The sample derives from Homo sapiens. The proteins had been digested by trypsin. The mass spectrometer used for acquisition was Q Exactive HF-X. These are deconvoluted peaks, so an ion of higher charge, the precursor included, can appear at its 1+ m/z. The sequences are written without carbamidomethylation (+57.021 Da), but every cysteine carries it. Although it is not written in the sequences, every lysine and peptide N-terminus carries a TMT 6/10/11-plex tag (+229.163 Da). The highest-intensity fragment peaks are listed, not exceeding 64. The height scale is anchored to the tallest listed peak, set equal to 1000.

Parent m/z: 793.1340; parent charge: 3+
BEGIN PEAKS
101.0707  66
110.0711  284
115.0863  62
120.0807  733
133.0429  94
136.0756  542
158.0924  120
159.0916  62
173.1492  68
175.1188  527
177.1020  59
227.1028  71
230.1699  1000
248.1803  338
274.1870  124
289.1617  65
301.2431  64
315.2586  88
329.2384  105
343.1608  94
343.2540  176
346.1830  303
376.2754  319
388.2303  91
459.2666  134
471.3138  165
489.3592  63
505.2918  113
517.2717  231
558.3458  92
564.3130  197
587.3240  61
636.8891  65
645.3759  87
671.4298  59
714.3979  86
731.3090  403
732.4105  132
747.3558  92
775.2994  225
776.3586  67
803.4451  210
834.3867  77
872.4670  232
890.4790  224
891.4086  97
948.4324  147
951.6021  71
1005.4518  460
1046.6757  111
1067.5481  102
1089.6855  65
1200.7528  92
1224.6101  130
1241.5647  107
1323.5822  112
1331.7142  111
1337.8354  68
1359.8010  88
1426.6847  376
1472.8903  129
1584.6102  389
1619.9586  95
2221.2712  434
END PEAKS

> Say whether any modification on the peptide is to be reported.
No modifications to list.

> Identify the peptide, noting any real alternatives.
VFVKNPESLFLLEEVR (very strong, 99%)

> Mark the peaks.
y1+	175.1188
y2+	274.1870
y11+	1331.7142
b1+	329.2384
b5+	1046.6757
b7++	636.8891
b8+	1359.8010
b9+	1472.8903
b10+	1619.9586
y1-NH3+	158.0924
a1+	301.2431
immonium F	120.0807
tag ion	230.1699

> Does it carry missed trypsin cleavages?
1, on the C-terminal side of K4.

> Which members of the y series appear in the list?
y1, y2 and y11.